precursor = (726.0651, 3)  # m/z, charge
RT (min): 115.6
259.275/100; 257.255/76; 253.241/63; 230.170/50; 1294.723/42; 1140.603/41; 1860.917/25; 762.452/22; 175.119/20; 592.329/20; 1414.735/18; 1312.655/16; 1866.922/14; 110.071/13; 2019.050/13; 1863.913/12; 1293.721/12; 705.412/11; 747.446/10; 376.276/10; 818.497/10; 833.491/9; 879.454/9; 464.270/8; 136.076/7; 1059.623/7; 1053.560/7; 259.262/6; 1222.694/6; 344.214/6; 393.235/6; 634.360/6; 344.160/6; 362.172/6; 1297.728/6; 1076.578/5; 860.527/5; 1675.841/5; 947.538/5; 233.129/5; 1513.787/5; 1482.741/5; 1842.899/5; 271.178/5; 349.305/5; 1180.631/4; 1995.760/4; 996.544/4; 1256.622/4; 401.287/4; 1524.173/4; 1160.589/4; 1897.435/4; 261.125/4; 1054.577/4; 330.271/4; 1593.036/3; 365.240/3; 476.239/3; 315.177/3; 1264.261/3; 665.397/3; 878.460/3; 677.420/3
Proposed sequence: (+229.16)-NYK(+229.16)GDSGYAPYTILR
Match probability: 0.99
Other possibilities: none
Modifications: a TMT 6/10/11-plex tag on the N-terminus and a TMT 6/10/11-plex tag on K3; Precursor error: +0.2 ppm; Explained intensity: 29%; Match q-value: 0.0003; Source protein: Epidermal growth factor receptor kinase substrate 8 (MGAL_10B049922, A0A8B6GM96); Taxon: Mytilus galloprovincialis; Order taken from the database: Y2-K3, G4-D5, Y11-T12
Ions assigned:
mz,ion
175.12,y1
401.29,y3
665.40,y5
762.45,y6
833.49,y7
996.54,y8
1053.56,y9
1140.60,y10
1312.66,y12
344.21,b1
1180.63,b7
1414.74,b9
271.18,y2-NH3
879.45,b12-H2O++
344.16,int PYT-H2O
362.17,int PYT
136.08,imm Y
230.17,intact tag

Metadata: The sample was taken from Mytilus galloprovincialis. Sample conditions: run type: fraction series; material: gills; mixed conditions: control, solvent control (acetone) and TDCPP 10 µg/L at 7 and 28 days; extract: high pH reversed-phase peptide fraction; fraction: fraction 6. Proteins were digested with trypsin. These spectra were measured on LTQ Orbitrap Elite.